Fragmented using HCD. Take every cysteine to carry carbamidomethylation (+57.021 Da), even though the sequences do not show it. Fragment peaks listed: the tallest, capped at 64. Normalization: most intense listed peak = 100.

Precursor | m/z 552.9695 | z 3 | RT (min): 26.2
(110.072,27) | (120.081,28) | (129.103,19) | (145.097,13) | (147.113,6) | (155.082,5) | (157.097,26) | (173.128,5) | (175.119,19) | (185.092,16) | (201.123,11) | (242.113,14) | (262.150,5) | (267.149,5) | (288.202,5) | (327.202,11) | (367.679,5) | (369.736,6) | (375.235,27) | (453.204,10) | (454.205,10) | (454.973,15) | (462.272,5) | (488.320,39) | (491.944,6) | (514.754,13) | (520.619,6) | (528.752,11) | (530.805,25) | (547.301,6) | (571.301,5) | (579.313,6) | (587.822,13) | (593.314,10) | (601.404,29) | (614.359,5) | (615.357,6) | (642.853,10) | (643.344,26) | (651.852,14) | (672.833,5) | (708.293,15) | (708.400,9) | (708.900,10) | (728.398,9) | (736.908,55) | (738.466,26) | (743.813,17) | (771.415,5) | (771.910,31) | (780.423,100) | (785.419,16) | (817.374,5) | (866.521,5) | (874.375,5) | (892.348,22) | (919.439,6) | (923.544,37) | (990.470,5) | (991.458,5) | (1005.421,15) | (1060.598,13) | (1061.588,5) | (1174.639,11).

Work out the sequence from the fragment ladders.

Neutral precursor mass: 1655.887 Da, from m/z 552.9695 at charge 3+.

From the C-terminus, the y series, with water plus one proton (19.018) as its origin:
y1 175.119: +156.101 = R
y2 262.150: +87.031 = S
y3 375.235: +113.085 = L/I
y4 488.320: +113.085 = L/I
y5 601.404: +113.084 = L/I
y6 738.466: +137.062 = H
y7 866.521: +128.055 = Q
y8 923.544: +57.023 = G
y9 1060.598: +137.054 = H
y10 1174.639: +114.041 = N
Step from the last y ion to MH+: 482.25 = an unread stretch

b series (read from the N-terminus; start 1.007, a proton):
b2 185.092: +184.085 = a gap, perhaps P + S
b3 242.113: +57.021 = G
b? 919.439: +677.326 = an unread stretch

Joining the ladders at b 242.113 and y 1174.639: 241.15 = a gap, perhaps L/I + Q

What the steps support is [gap 184.085]G[gap 241.15]NHGQHLLLSR; they leave the rest open. Leu and Ile weigh the same, so both are written L.

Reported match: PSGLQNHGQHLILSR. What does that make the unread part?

184.085 = PS (calculated 184.085)
241.15 = LQ (calculated 241.143)
The whole peptide comes to 1655.886 Da, against 1655.887 measured.

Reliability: confident, 99%
Interpreted peaks: y14(2+) 780.423 | y13(2+) 736.908 | y4 488.320 | y8 923.544 | y14-NH3(2+) 771.910 | y5 601.404 | y3 375.235 | immonium H 110.072 | y6 738.466 | y11-NH3(2+) 643.344 | a2 157.097 | y9(2+) 530.805 | y1 175.119 | b2 185.092 | y11(2+) 651.852 | b3 242.113 | y9 1060.598 | y10(2+) 587.822 | b10(2+) 528.752 | internal-LS 201.123 | y10 1174.639 | y11-H2O(2+) 642.853 | y12(2+) isotope 708.900 | y13-NH3(2+) 728.398 | y12(2+) 708.400 | y10-NH3(2+) 579.313 | y14(3+) 520.619 | b9 919.439 | y6(2+) 369.736 | y14-H2O(2+) 771.415 | y8(2+) 462.272 | y2 262.150 | y7 866.521 | internal-LS-CO 173.128 | b7(2+) 367.679